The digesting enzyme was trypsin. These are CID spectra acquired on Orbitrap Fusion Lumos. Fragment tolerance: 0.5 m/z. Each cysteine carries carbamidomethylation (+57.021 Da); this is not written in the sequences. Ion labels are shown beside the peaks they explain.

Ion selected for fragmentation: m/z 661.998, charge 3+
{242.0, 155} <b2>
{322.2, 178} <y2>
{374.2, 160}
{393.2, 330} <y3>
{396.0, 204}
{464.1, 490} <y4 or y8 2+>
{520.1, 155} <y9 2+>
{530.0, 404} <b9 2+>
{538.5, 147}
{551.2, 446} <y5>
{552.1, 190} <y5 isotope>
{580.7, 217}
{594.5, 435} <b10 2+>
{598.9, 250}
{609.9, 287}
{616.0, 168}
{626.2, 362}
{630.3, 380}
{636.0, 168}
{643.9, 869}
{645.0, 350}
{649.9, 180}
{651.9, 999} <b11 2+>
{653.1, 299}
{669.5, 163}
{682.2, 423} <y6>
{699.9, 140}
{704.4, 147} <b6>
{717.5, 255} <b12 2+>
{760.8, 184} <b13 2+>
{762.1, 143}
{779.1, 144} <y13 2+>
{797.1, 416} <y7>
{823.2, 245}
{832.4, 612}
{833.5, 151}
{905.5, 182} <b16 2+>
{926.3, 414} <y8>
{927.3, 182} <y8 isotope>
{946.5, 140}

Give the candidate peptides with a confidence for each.
* IKADFEQLLEDMSAAFR: 0.99

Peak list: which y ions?
y2, y3, y5, y6, y7, y8, y9 and y13.